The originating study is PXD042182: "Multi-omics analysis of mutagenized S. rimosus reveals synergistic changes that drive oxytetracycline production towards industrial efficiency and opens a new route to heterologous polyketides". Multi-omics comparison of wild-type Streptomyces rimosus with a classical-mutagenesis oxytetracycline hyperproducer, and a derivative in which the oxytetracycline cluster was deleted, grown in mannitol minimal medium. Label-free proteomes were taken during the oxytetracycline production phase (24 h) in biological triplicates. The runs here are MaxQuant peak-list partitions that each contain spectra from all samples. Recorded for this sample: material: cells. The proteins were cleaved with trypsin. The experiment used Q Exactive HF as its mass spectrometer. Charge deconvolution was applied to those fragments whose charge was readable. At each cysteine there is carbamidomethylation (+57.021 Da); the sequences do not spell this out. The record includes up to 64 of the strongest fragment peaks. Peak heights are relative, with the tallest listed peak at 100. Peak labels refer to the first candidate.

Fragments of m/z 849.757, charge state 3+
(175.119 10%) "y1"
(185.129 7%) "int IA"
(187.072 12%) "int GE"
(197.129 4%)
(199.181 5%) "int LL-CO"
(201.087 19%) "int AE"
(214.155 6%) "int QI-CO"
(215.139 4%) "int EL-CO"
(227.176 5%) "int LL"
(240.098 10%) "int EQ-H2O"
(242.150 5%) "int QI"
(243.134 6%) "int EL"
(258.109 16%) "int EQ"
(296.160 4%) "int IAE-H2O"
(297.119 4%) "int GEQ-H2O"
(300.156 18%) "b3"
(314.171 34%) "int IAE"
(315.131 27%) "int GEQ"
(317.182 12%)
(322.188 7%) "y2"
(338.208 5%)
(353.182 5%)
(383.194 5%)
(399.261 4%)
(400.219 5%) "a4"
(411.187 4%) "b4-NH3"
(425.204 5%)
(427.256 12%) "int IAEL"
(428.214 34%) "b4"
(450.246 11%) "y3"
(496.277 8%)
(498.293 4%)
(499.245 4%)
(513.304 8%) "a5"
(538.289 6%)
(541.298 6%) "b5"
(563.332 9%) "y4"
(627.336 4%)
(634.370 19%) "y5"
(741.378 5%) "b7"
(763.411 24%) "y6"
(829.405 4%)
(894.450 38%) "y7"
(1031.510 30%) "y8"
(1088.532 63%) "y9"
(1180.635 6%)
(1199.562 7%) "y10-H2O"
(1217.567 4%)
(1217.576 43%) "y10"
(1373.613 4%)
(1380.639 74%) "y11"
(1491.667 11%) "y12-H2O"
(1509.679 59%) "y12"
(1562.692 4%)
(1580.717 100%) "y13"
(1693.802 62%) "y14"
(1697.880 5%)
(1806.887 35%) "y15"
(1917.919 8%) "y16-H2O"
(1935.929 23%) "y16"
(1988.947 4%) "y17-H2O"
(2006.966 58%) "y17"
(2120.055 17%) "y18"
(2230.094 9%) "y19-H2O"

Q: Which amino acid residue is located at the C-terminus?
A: R, that is, arginine.

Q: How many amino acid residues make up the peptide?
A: It has 22 residues.

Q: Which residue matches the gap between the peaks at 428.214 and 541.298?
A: Measured gap 113.084 versus residue mass 113.084: a match to leucine or isoleucine (L/I).

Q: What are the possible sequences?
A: LGEQIAELLAEYEGHMEALQFR
ID confidence: 99%

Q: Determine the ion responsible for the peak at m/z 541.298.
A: m/z 541.298 corresponds to b5, i.e. the first 5 residues (LGEQI), charge 1+.

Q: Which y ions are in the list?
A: y1, y2, y3, y4, y5, y6, y7, y8, y9, y10, y11, y12, y13, y14, y15, y16, y17 and y18.

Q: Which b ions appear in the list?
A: b3, b4, b5 and b7.